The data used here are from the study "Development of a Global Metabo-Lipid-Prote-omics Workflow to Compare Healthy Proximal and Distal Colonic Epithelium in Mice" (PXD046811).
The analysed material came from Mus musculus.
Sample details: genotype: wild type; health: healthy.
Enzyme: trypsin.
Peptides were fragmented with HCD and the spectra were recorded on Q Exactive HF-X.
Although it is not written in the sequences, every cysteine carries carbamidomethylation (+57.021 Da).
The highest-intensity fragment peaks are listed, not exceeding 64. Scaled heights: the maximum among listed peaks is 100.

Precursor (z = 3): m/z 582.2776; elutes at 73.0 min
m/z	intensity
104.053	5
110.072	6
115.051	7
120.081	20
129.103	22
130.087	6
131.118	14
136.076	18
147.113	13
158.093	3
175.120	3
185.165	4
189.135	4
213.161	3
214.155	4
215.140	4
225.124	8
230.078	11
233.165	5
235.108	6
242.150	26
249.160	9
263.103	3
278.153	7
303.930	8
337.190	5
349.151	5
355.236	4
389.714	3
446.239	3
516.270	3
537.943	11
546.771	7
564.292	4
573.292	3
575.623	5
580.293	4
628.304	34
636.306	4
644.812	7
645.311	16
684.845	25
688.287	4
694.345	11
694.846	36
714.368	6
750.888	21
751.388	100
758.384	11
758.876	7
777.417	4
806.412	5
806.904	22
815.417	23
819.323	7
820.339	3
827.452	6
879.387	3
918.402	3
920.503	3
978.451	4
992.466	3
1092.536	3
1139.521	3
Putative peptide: GGDFLYSDREVEVMK - 99%
Monoisotopic mass: 1743.8138 Da | Matched intensity: 29% | Bonds covered: 7 of 14 | Protein: Copper homeostasis protein cutC homolog (Cutc, Q9D8X1)
Ions assigned: y1 (147.113); y2 (278.153); y9 (1092.536); y9(2+) (546.771); y10(2+) (628.304); y11(2+) (684.845); y12(2+) (758.384); b2 (115.051); b3 (230.078); y1-18 (129.103); y1-17 (130.087); imm(M) (104.053); imm(F) (120.081); imm(Y) (136.076)